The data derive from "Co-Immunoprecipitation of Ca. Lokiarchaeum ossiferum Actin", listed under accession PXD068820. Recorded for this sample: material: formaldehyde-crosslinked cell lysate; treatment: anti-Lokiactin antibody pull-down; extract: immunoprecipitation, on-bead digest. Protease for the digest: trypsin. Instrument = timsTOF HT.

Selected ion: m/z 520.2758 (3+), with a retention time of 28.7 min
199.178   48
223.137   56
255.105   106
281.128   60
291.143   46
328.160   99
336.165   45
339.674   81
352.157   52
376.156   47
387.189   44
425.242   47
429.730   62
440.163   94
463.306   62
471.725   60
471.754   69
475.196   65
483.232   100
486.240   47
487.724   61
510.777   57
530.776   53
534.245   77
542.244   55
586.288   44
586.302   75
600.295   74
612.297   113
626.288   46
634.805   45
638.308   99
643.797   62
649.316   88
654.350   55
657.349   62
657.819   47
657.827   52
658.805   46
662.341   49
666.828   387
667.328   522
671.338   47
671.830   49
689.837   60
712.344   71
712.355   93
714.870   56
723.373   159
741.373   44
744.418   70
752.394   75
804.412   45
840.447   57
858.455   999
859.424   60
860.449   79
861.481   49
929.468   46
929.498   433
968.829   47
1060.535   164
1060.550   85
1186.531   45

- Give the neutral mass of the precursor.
  From (m/z − 1.00728) × 3 we get 1557.806 Da.

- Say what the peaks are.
  199.178 -> a2; 387.189 -> y3-H2O; 429.730 -> y7++; 530.776 -> y9++; 534.245 -> y4; 586.288 -> y10-NH3++; 638.308 -> y11++; 657.819 -> y12-H2O++; 662.341 -> y5; 666.828 -> y12++; 667.328 -> y12++ isotope; 712.355 -> PVKEEE internal; 714.870 -> y13-NH3++; 723.373 -> y13++; 840.447 -> y7-H2O; 858.455 -> y7; 929.498 -> y8; 1060.535 -> y9

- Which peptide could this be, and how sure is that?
  LIGSQMAPVKEEEK
Conf.: 0.99

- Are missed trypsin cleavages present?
  Yes: after K10 (1 in all).